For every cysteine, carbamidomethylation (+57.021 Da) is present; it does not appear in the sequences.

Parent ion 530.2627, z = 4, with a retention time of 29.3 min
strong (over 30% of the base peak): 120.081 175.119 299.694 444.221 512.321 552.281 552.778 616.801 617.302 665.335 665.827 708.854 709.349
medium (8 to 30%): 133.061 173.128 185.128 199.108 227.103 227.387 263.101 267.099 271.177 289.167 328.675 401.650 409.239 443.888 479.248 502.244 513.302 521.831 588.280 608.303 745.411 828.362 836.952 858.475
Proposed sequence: MKNDVISPEFDEN(+0.98)GRPLR
Match confidence: 98%
Formula: C90H144N26O31S; Precursor error: +0.3 ppm; Matched intensity: 50%; Bonds covered: 9 of 17; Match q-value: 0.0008; Organism: Escherichia coli; Neutral mass: 2117.022 Da
Labelled peaks:
175.119 → y1
271.177 → y4++
299.694 → y5++
479.248 → y8++
552.778 → y9++
617.302 → y10++
665.827 → y11++
444.221 → y11+++
709.349 → y12++
588.280 → b5
608.303 → y10-H2O++
199.108 → internal-PE-CO
227.103 → internal-PE
120.081 → Imm-F

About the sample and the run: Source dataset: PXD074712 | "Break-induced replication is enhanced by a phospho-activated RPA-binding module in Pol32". Species listed for the study: Escherichia coli and Saccharomyces cerevisiae. The study asks whether the Pol32 subunit of DNA polymerase delta contains a phosphorylation-regulated RPA-binding module that promotes break-induced replication. Recombinant Trx-Pol32 RBM fusion protein, expressed in E. coli, was phosphorylated in vitro by different TAP-tagged yeast kinases. Phosphorylation sites were then mapped by mass spectrometry. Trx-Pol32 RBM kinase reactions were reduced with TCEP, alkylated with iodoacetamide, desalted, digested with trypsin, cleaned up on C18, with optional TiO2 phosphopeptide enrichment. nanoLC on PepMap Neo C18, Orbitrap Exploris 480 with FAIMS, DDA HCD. The protein sample was treated with trypsin for digestion. Spectra were recorded on Orbitrap Exploris 480 using HCD fragmentation.